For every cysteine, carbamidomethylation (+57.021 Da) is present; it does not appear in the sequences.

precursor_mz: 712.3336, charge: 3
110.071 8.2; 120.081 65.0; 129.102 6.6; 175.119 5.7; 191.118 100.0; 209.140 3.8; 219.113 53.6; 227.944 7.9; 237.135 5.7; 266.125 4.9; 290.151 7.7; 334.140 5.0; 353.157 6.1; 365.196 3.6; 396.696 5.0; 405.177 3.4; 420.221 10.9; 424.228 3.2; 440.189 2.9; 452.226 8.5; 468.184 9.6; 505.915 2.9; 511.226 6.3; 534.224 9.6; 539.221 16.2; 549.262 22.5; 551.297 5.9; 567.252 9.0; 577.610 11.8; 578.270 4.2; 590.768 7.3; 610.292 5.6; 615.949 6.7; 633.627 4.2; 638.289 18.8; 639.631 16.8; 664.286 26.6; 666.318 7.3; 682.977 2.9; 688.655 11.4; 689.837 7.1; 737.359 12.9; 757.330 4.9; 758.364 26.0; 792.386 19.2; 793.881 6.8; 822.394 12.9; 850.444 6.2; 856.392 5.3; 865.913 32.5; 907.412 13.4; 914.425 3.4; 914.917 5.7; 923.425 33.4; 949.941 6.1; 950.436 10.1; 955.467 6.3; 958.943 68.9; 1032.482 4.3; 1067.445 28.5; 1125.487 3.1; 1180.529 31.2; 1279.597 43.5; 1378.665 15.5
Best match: AFADSGAHVVICDKDESSAR (prob. 99%)
Mods: only the fixed ones; Theoretical neutral mass: 2133.9749 Da; Precursor error: +1.9 ppm; Intensity explained: 83%; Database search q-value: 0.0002; From protein: Dehydrogenase/reductase SDR family member 4 (HSD17B14, G5BAH2); Residues: 28-47; Stretches of unproven order: G6-A7, S17-A19
Fragment annotation: 110.071 imm H | 120.081 imm F | 175.119 y1 | 191.118 a2 | 209.140 internal-HV-CO | 219.113 b2 | 237.135 internal-HV | 266.125 internal-GAH | 290.151 b3 | 334.140 internal-FAD | 353.157 internal-SGAH | 365.196 internal-GAHV | 396.696 y7 2+ | 405.177 b4 | 420.221 y4 | 534.224 y9 2+ | 549.262 y5 | 590.768 y10 2+ | 615.949 y17 3+ | 639.631 y18 3+ | 664.286 y6 | 688.655 y19 3+ | 689.837 y12 2+ | 757.330 b8 | 758.364 y13 2+ | 792.386 y7 | 822.394 y15 2+ | 856.392 b9 | 865.913 y16 2+ | 907.412 y8 | 914.425 y17-H2O 2+ | 914.917 y17-NH3 2+ | 923.425 y17 2+ | 949.941 y18-H2O 2+ | 950.436 y18-NH3 2+ | 955.467 b10 | 958.943 y18 2+ | 1032.482 y19 2+ | 1067.445 y9 | 1180.529 y10 | 1279.597 y11 | 1378.665 y12

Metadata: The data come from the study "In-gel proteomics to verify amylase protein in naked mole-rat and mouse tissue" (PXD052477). Species listed for the study: Mus musculus and Heterocephalus glaber. The study asks how naked mole-rat hearts handle glycogen under anoxia and whether amylase protein is present in naked mole-rat and mouse organs. Heart, liver and brain homogenates from both species were separated by SDS-PAGE, and bands in the expected amylase size ranges were excised and analysed by proteomics to verify amylase. Conditions of this sample: extract: in-gel tryptic digest. The digestion used trypsin. Fragment spectra were generated by HCD and measured on Orbitrap Exploris 480.